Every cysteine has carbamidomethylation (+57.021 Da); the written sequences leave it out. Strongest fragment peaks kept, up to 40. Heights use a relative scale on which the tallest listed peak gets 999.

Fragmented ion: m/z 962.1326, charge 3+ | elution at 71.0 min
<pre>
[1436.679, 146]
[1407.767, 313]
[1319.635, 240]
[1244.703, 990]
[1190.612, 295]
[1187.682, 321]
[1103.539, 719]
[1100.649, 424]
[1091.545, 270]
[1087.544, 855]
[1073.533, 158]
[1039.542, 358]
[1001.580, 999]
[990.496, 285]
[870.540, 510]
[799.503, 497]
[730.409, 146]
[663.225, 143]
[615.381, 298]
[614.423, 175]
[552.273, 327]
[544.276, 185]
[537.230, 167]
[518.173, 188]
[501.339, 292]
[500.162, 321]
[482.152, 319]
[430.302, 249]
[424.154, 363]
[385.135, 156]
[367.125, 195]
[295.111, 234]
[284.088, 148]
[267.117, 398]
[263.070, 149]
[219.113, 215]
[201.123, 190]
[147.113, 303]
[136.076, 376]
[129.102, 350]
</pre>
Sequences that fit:
#1 YMELKPDITVMDITMPEM(ox)DGLQAVK - low, 55%
#2 YMELKPDITVMDITM(ox)PEMDGLQAVK - very low, 20%
#3 YMELKPDITVM(ox)DITMPEMDGLQAVK - very low, 15%
Protein match: Stage 0 sporulation protein A homolog (GQ588_11590, A0A857DIX4)
Organism: Dehalobacter restrictus
Precursor neutral mass: 2883.376 Da
Interpreted peaks (top candidate):
129.102  y1-H2O
136.076  Y immonium
147.113  y1
267.117  a2
295.111  b2
424.154  b3
552.273  y10^2
615.381  y6
730.409  y7
990.496  b8
1039.542  y10-CH4SO
1073.533  b9-H2O
1091.545  b9
1103.539  y10
1190.612  b10
1436.679  b12
Probable second peptide in the scan: EGDTDYGSVMAGQIAGLIK/2 at m/z 962.97, with y4 430.302, y5 501.339, b5 518.173, y6 614.423, y8 799.503, y9 870.540, y10 1001.580, y11 1100.649, y12 1187.682, y13 1244.703, y14 1407.767

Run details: Sample origin: Dehalobacter restrictus. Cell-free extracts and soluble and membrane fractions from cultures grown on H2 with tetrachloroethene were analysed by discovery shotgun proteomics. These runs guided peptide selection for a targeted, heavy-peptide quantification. Enzyme: trypsin. Measured on Orbitrap Exploris 480 (HCD).